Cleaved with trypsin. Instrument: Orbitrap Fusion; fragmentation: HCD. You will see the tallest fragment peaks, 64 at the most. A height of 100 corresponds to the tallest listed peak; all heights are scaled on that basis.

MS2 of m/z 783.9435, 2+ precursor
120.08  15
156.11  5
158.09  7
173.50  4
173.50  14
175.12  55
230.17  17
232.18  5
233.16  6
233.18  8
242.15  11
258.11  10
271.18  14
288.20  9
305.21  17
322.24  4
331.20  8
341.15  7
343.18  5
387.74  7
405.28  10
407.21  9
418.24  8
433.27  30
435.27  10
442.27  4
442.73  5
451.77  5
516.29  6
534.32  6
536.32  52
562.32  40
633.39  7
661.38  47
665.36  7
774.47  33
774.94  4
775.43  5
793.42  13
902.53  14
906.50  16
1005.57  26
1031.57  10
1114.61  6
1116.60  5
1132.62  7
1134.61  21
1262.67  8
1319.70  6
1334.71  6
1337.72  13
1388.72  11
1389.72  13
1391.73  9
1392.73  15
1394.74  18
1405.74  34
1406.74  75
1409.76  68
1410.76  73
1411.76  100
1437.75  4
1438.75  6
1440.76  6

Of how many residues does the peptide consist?
A total of 10 residues.

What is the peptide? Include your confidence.
1. (tmtpro)-QEVLQETFIR	99%

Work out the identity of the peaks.
ion	m/z
y1	175.12
y4	536.32
b3	661.38
b2	562.32
b4	774.47
b1	433.27
y8	1005.57
y9	1134.61
intact tag	305.21
y7	906.50
imm(F)	120.08
y2-NH3	271.18
b5	902.53
y6	793.42
int. LQ	242.15
b6	1031.57
int. QE	258.11
a1	405.28
y3	435.27
y2	288.20
y3-NH3	418.24
b7	1132.62
a3	633.39
y1-NH3	158.09
y5	665.36
a2	534.32
b7-H2O	1114.61
prec-NH3 2+	775.43
y9-H2O	1116.60
prec-H2O 2+	774.94

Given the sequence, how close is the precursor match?
The computed m/z is 783.9442; the error is therefore -0.9 ppm.

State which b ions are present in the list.
b1, b2, b3, b4, b5, b6 and b7.

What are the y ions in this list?
y1, y2, y3, y4, y5, y6, y7, y8 and y9.

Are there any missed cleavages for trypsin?
Missed sites: 0.